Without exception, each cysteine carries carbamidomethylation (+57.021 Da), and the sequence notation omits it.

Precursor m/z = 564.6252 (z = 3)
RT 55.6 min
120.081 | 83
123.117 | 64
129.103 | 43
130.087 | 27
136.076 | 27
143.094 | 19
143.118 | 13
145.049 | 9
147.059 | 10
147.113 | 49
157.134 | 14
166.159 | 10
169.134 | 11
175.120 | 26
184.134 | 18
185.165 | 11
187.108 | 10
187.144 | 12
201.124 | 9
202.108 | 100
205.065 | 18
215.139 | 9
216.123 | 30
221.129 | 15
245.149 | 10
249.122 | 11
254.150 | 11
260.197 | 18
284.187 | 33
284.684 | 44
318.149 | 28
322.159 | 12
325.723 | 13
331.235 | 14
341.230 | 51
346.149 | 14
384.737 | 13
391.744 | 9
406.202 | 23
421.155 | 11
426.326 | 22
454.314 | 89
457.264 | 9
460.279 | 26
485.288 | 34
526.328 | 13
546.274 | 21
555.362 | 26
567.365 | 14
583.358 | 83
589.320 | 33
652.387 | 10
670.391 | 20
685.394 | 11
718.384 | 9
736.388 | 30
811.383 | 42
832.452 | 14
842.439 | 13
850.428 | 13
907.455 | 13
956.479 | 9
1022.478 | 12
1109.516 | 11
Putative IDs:
1. RALLESN[Deamidated]GNFEEAIK	0.99
Formula: C73H118N20O26; Theoretical neutral mass: 1690.8526 Da; Mass error: +0.7 ppm; Matched intensity: 44%; Bonds covered: 12 of 14; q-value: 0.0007; Protein match: Multifunctional fusion protein (tsf, D1J791); Residues: 25-39; Precursor neutral mass: 1690.854 Da
Labelled peaks: b4 = 454.314; immonium F = 120.081; b5 = 583.358; b3 = 341.230; y1 = 147.113; y1-H2O = 129.103; y5 = 589.320; y6 = 736.388; y1-NH3 = 130.087; y4 = 460.279; a5 = 555.362; b6 = 670.391; y2 = 260.197; y3 = 331.235; y8 = 907.455; b8 = 842.439; y7 = 850.428; y9 = 1022.478; y10 = 1109.516; y6-H2O = 718.384; b9 = 956.479

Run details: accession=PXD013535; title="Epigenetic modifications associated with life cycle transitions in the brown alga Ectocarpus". The sample under study is from Ectocarpus siliculosus. Digestion protease: trypsin. Mass spectrometer Q Exactive HF-X, fragmentation HCD.